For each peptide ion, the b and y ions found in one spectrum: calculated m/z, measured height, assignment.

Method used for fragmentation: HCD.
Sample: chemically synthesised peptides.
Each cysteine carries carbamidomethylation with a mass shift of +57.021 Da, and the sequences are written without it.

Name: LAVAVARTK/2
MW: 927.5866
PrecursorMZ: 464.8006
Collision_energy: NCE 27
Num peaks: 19
147.113 3 y1
185.128 71 b2
248.160 3 y2
284.197 31 b3
287.687 4 y5(2+)
323.206 9 y6(2+)
341.224 3 b7(2+)
355.234 19 b4
372.740 100 y7(2+)
404.262 5 y3
408.259 32 y8(2+)
454.302 4 b5
475.299 38 y4
574.367 48 y5
645.404 92 y6
681.441 2 b7
744.473 46 y7
782.488 2 b8
815.510 13 y8

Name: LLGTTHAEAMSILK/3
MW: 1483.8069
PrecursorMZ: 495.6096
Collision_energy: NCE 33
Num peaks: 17
147.113 32 y1
227.175 20 b2
260.197 29 y2
373.281 4 y3
460.313 6 y4
500.268 40 y9(2+)
550.792 18 y10(2+)
591.353 4 y5
601.316 7 y11(2+)
629.827 100 y12(2+)
662.391 9 y6
686.369 43 y13(2+)
791.433 16 y7
862.470 30 y8
1100.577 2 y10
1112.541 6 b11
1225.625 1 b12

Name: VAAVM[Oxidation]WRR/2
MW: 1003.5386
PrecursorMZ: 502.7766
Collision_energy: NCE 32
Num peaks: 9
171.113 49 b2
175.119 100 y1
242.150 37 b3
341.218 9 b4
417.724 9 y6(2+)
453.242 15 y7(2+)
517.299 10 y3
763.403 18 y5
830.434 12 b7

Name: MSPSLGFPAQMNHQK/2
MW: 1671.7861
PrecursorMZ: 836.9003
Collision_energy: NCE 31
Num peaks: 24
147.113 1 y1
219.080 5 b2
275.171 2 y2
403.165 2 b4
412.230 9 y3
477.235 8 y8(2+)
516.249 2 b5
526.273 7 y4
550.769 2 y9(2+)
573.270 4 b6
579.280 1 y10(2+)
635.822 5 y11(2+)
657.314 7 y5
720.339 3 b7
727.864 36 y13(2+)
771.380 5 y14(2+)
785.372 5 y6
856.409 6 y7
953.462 100 y8
1100.531 15 y9
1157.552 41 y10
1270.636 7 y11
1357.668 5 y12
1454.721 4 y13

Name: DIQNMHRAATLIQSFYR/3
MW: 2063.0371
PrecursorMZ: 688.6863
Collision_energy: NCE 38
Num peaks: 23
175.119 52 y1
229.118 31 b2
338.182 14 y2
357.177 16 b3
448.214 24 b7(2+)
471.220 9 b4
483.732 17 b8(2+)
485.251 17 y3
519.251 23 b9(2+)
569.775 12 b10(2+)
572.283 54 y4
626.317 4 b11(2+)
663.370 25 y11(2+)
700.341 90 y5
731.899 46 y12(2+)
797.420 38 y13(2+)
813.425 62 y6
854.441 87 y14(2+)
918.470 100 y15(2+)
926.509 21 y7
1027.557 31 y8
1098.594 23 y9
1169.631 34 y10

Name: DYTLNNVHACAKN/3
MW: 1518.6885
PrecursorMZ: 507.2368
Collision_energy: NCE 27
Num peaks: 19
133.061 11 y1
261.156 5 y2
279.098 22 b2
332.193 3 y3
350.663 3 y6(2+)
380.145 10 b3
400.198 2 y7(2+)
457.219 8 y8(2+)
492.223 5 y4
514.241 44 y9(2+)
514.743 20 b9(2+)
563.261 10 y5
570.783 43 y10(2+)
621.306 100 y11(2+)
700.320 14 y6
799.388 3 y7
913.431 3 y8
1027.474 5 y9
1028.480 2 b9

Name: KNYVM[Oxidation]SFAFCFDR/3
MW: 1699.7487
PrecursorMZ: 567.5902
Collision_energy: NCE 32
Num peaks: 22
136.074 14 immonium Y
175.119 41 y1
219.111 5 y3(2+)
243.145 5 b2
290.146 9 y2
299.126 12 y4(2+)
326.660 21 b5(2+)
370.176 6 b6(2+)
372.660 11 y5(2+)
406.208 6 b3
437.214 35 y3
505.277 39 b4
597.245 84 y4
652.312 17 b5
739.344 37 b6
744.313 100 y5
815.350 97 y6
886.413 12 b7
957.450 12 b8
962.419 9 y7
1049.451 15 y8
1104.518 3 b9

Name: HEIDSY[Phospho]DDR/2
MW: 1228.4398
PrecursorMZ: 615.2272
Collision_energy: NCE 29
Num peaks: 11
175.119 37 y1
267.109 75 b2
290.146 42 y2
380.193 18 b3
495.220 12 b4
735.234 26 y5
850.261 40 y6
940.308 25 b7
963.346 100 y7
1055.335 9 b8
1092.388 35 y8

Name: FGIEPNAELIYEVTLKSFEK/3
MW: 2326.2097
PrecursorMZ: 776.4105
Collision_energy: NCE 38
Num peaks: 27
147.113 25 y1
205.097 84 b2
276.155 14 y2
318.181 58 b3
423.224 20 y3
426.745 4 y7(2+)
447.224 20 b4
476.279 8 y8(2+)
510.256 78 y4
540.800 2 y9(2+)
622.332 14 y10(2+)
638.351 100 y5
678.874 4 y11(2+)
729.357 4 b7
735.416 6 y12(2+)
751.435 34 y6
835.456 6 y14(2+)
852.483 60 y7
858.399 13 b8
941.004 4 y16(2+)
951.551 40 y8
971.483 11 b9
1080.594 37 y9
1243.657 71 y10
1356.741 29 y11
1469.825 13 y12
1669.905 2 y14

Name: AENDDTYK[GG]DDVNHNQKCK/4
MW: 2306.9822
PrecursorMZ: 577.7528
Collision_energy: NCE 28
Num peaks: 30
147.113 2 y1
201.087 37 b2
307.143 5 y2
315.130 2 b3
407.703 2 y6(2+)
430.157 2 b4
464.725 3 y7(2+)
500.572 11 y11(3+)
514.259 14 y8(2+)
545.184 3 b5
554.927 8 y12(3+)
563.297 2 y4
571.772 12 y9(2+)
588.609 12 y13(3+)
626.951 8 y14(3+)
629.286 46 y10(2+)
646.231 4 b6
665.294 32 y15(3+)
677.340 4 y5
703.308 100 y16(3+)
721.299 2 b17(3+)
746.322 16 y17(3+)
750.355 29 y11(2+)
809.295 1 b7
814.399 2 y6
831.886 15 y12(2+)
882.410 15 y13(2+)
928.442 2 y7
939.924 19 y14(2+)
997.437 7 y15(2+)

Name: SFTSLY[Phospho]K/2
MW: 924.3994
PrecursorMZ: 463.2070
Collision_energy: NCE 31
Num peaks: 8
147.113 14 y1
235.108 30 b2
336.155 5 b3
390.142 62 y2
503.227 39 y3
590.259 53 y4
691.306 100 y5
838.375 1 y6

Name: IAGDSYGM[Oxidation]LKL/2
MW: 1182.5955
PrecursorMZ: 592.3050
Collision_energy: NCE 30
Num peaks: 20
132.102 2 y1
185.128 72 b2
242.150 11 b3
260.197 12 y2
357.177 9 b4
373.281 4 y3
414.220 2 y7(2+)
444.209 1 b5
520.316 2 y4
526.758 3 b10(2+)
535.763 6 y10(2+)
577.338 22 y5
740.401 12 y6
811.329 6 b8
827.433 28 y7
924.413 3 b9
942.460 11 y8
999.482 100 y9
1052.508 4 b10
1070.519 70 y10

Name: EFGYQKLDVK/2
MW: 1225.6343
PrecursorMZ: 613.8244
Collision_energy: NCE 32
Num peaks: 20
147.113 46 y1
246.181 100 y2
277.118 7 b2
334.140 8 b3
361.208 11 y3
447.258 4 y7(2+)
474.292 13 y4
475.769 17 y8(2+)
497.203 2 b4
549.303 16 y9(2+)
602.387 20 y5
625.262 2 b5
730.446 15 y6
753.357 1 b6
866.441 4 b7
893.509 8 y7
950.531 42 y8
981.468 27 b8
1080.536 4 b9
1097.599 2 y9